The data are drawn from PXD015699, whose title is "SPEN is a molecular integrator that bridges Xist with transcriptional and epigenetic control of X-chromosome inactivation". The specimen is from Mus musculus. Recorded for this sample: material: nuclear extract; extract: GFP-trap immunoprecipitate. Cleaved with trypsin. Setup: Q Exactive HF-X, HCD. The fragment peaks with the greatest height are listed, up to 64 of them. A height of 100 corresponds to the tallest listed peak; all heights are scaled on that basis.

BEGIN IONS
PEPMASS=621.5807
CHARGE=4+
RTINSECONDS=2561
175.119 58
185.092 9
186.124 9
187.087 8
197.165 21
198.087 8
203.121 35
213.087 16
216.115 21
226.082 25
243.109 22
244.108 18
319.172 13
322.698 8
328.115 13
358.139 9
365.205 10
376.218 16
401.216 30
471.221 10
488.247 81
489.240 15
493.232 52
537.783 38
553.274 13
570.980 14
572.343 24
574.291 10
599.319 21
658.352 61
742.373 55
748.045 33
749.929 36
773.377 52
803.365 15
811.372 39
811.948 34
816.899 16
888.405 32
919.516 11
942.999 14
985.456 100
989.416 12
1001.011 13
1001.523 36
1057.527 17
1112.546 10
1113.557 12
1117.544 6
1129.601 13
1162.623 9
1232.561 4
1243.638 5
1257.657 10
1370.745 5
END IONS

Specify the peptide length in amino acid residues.
22 amino acid residues.

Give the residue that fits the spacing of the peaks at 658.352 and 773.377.
The gap comes to 115.025. The residue that fits is aspartate (D), residue mass 115.027.

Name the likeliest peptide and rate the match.
KIQNDAGVRIQFKPDDGISPER
Assignment confidence: 99%

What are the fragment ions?
y1	175.119
int SP	185.092
int PD	213.087
int QN	243.109
int PDD	328.115
int QND	358.139
y3	401.216
y4-17	471.221
y4	488.247
y9(2+)	493.232
b15(3+)	570.980
b5	599.319
y6	658.352
y13-18(2+)	742.373
y20(3+)	748.045
b13(2+)	749.929
y7	773.377
y8	888.405
y17(2+)	942.999
y9	985.456
y19(2+)	1057.527
y20-18(2+)	1112.546
y10	1113.557
b12	1370.745

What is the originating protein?
Far upstream element (FUSE) binding protein 3 (Fubp3, Q3TIX6), residues 278 to 299.

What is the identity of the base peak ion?
m/z 985.456, ion y9, the last 9 residues (PDDGISPER), charge 1+.